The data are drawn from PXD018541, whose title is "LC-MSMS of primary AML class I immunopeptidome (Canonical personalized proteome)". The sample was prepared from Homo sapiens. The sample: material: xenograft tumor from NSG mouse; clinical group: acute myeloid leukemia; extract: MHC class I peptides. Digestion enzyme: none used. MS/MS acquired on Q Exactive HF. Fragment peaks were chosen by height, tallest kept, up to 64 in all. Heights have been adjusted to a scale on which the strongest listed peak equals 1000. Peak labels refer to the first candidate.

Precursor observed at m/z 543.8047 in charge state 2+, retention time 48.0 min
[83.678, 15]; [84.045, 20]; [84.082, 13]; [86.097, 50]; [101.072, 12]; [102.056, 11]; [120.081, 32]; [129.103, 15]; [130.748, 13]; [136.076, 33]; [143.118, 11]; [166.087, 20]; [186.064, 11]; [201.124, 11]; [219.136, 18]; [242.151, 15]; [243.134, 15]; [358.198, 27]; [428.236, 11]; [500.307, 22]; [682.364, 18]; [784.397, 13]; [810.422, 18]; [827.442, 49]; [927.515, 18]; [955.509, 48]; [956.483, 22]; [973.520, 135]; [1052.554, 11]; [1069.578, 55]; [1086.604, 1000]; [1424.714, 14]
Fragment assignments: {"precursor": 1086.604, "Imm-L/I": 86.097, "b7": 827.442, "b8": 955.509, "Imm-Q-NH3": 84.045, "b7-NH3": 810.422, "a8": 927.515, "b6-NH3": 682.364, "y2-NH3": 243.134, "y2-H2O": 242.151, "Imm-Q": 101.072, "b3": 428.236}
Rank 1: RRDSALQQL, probability 0.90
Chemical formula: C44H79N17O15
Explained intensity: 72%
Neutral mass: 1085.595 Da
Residues whose order the peaks leave open: R1-D3, S4-Q7